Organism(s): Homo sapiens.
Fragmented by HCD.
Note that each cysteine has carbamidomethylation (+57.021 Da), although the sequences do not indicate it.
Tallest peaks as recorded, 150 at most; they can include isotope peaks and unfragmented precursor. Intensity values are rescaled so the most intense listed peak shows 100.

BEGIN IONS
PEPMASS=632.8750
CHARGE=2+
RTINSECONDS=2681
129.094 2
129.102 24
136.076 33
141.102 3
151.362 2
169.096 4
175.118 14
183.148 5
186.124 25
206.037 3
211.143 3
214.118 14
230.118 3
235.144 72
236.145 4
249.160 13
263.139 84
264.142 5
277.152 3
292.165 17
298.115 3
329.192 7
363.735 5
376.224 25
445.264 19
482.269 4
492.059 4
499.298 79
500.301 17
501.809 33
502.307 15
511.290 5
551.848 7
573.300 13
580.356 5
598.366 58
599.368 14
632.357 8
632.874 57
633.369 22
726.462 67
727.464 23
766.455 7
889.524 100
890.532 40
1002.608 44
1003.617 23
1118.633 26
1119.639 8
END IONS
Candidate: YVIYKVPQVR, probability 99%
Formula: C61H97N15O14 | Calculated mass: 1263.7339 Da | Share of listed intensity explained: 82% | Cleavages seen: 6 of 9
Annotated peaks: 889.524 y7, 263.139 b2, 499.298 y4, 235.144 a2, 726.462 y6, 598.366 y5, 632.874 precursor++, 1002.608 y8, 890.532 y7 isotope, 136.076 immonium Y, 501.809 y8++, 376.224 b3, 1003.617 y8 isotope, 727.464 y6 isotope, 445.264 y7++, 292.165 internal YK, 500.301 y4 isotope, 502.307 y8++ isotope, 599.368 y5 isotope, 175.118 y1, 249.160 internal IY-CO, 766.455 b6, 264.142 b2 isotope, 363.735 y6++, 482.269 y4-NH3, 236.145 a2 isotope, 277.152 internal IY